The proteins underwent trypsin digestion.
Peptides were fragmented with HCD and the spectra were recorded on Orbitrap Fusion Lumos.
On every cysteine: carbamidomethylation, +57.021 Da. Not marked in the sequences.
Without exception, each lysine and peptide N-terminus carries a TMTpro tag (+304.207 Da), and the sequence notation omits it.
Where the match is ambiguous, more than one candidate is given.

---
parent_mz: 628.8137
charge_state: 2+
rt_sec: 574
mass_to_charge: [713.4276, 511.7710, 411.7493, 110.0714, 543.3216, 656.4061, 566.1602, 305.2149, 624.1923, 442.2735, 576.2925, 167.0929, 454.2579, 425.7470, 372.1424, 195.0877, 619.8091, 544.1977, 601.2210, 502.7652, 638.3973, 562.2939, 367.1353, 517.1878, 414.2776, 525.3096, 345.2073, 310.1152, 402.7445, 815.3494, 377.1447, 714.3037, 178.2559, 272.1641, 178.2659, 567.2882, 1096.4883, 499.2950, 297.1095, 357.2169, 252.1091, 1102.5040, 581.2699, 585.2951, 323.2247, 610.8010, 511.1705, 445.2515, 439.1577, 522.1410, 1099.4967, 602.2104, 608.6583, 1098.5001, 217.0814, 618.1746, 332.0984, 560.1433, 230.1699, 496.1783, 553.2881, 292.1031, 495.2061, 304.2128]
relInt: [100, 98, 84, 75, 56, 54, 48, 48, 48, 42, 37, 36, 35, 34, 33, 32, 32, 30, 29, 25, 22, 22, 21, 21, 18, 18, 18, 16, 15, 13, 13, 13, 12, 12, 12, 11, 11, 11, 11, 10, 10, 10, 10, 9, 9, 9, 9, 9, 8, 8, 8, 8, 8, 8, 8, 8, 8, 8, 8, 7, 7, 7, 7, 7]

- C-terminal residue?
  S, serine.

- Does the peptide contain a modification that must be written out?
  No, nothing to report.

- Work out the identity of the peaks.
  imm. H 110.0714
internal GH-28 167.0929
internal GH 195.0877
y2-18 217.0814
internal GHG 252.1091
intact tag 305.2149
internal HGD 310.1152
b4^2+ 357.2169
internal GHGD 367.1353
a1 414.2776
b5^2+ 425.7470
internal HGDE 439.1577
b1 442.2735
b6-18^2+ 445.2515
b6^2+ 454.2579
b7-18^2+ 502.7652
b7^2+ 511.7710
b2-18 525.3096
b2 543.3216
y5 544.1977
b8-18^2+ 567.2882
b8^2+ 576.2925
y6 601.2210
prec-18^2+ 619.8091
b3-18 638.3973
b3 656.4061
b4 713.4276
y7 714.3037
y8 815.3494

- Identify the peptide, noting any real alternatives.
  HTLGHGDES
Conf.: 0.99

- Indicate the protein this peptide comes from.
  Ferritin heavy chain (Fth1, P09528), residues 174 to 182.